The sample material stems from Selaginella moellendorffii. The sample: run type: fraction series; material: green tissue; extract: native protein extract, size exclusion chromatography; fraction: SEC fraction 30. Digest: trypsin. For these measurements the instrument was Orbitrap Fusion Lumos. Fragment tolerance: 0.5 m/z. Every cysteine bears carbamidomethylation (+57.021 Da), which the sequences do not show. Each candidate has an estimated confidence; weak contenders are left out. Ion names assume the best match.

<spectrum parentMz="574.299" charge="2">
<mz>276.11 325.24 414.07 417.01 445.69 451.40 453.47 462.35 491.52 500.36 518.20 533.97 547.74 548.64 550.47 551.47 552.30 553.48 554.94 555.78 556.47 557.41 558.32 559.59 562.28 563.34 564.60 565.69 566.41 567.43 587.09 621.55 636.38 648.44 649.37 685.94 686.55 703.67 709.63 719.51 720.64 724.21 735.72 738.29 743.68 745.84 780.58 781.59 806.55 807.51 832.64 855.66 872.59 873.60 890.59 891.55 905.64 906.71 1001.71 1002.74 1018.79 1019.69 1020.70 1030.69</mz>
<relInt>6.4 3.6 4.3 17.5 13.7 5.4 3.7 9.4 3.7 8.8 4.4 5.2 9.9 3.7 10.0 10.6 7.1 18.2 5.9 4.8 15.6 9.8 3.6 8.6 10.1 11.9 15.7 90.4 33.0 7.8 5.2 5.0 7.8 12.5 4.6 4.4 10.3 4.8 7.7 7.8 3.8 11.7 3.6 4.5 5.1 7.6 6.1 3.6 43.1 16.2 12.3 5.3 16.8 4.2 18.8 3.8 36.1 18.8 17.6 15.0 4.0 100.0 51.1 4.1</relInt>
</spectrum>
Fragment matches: 1019.69 (y8), 565.69 (precursor-H2O 2+), 1020.70 (y8 13C), 806.55 (y6), 905.64 (y7), 906.71 (y7 13C), 1001.71 (b8), 872.59 (b7), 807.51 (y6 13C), 648.44 (y4), 686.55 (b6), 462.35 (y3), 500.36 (b5), 719.51 (y5), 855.66 (b7-NH3), 649.37 (y4 13C), 873.60 (b7 13C), 720.64 (y5 13C), 453.47 (y7 2+)
Interpretation: KNVSAWWEK
ID confidence: confident
Modified residues: none
Share of listed intensity explained: 54%
Backbone bonds with an ion: 8 of 8
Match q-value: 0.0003
Order not shown by the fragments: none